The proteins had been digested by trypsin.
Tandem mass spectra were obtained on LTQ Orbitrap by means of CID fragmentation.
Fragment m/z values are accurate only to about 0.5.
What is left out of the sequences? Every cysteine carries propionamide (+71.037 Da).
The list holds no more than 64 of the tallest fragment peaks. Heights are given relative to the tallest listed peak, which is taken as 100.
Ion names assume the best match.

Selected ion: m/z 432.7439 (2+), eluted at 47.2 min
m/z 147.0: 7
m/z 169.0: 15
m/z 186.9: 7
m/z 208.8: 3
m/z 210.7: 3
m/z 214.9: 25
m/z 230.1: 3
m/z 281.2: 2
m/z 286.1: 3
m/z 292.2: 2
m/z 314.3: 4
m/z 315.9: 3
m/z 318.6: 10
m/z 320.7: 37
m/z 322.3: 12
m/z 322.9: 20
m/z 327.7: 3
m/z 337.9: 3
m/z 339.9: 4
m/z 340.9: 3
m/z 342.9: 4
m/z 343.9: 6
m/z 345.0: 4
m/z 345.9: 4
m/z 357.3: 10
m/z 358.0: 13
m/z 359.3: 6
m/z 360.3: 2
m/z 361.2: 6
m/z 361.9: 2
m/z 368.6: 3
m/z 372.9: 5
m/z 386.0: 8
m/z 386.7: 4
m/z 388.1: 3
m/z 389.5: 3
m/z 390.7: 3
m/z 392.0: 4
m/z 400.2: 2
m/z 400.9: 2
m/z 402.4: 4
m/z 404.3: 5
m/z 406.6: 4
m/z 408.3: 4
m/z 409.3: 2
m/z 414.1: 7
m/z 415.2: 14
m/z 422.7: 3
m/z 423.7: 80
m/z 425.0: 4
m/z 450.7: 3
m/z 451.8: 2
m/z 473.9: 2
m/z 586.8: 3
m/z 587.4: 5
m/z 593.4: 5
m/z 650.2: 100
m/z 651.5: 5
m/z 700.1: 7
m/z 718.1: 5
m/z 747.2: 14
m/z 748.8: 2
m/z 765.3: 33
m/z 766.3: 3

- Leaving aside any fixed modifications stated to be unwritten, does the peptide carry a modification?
  None to report.

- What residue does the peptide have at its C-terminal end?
  It is lysine (K).

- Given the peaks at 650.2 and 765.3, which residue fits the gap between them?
  A residue mass of 115.0, that of aspartate (D), matches the observed gap of 115.1.

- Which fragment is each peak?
  147.0: y1
214.9: b2
423.7: precursor-H2O 2+
593.4: y5
650.2: y6
747.2: y7-H2O
765.3: y7
766.3: y7 isotope

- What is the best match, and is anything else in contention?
  VDGGYLIK (highly likely, 95%)

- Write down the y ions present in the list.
  y1, y5, y6 and y7.

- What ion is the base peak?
  The peak at m/z 650.2 is y6: the last 6 residues (GGYLIK), charge 1+.

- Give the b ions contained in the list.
  b2.